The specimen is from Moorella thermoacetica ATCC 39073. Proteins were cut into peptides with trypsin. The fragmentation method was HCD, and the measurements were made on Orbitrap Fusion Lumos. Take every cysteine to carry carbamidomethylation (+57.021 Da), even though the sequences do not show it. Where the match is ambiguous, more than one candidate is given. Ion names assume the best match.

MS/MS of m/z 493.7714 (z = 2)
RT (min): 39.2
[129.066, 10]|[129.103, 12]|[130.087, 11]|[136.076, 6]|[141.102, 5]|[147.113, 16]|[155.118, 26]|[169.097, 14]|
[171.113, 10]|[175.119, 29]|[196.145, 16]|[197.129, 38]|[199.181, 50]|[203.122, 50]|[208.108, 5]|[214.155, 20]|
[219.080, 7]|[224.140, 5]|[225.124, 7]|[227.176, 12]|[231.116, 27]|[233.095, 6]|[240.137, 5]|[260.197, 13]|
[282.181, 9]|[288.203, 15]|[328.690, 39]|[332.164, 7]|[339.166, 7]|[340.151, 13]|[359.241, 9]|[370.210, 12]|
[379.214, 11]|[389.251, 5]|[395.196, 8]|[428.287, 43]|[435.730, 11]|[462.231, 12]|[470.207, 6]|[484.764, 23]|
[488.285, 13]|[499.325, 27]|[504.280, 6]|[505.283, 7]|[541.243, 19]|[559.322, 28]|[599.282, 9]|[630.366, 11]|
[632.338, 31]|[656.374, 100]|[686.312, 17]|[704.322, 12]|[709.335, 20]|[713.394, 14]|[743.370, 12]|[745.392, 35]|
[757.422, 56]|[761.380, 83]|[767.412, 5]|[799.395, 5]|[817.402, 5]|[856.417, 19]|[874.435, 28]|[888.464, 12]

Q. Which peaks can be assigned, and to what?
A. 147.113: y1+ +K, 260.197: y2+ +I, 428.287: y4+ +PA, 499.325: y5+ +A, 630.366: y6+ +M, 745.392: y7+ +D, 129.103: y1-H2O+, 130.087: y1-NH3+, 224.140: b2-H2O+, 225.124: b2-NH3+, 339.166: b3-H2O+, 340.151: b3-NH3+, 470.207: b4-H2O+, 541.243: b5-H2O+, 709.335: b7-H2O+, 214.155: a2+, 484.764: precursor-H2O++, 240.137: APA internal, 282.181: PAI internal

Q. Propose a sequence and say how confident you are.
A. QIDMAPAIK
Probability correct: 99%
Likely interfering peptide: VMTPAEALR (2+), giving 175.119: y1+, 231.116: b2+, 288.203: y2+, 332.164: b3+, 359.241: y3+, 488.285: y4+, 559.322: y5+, 656.374: y6+, 757.422: y7+, 888.464: y8+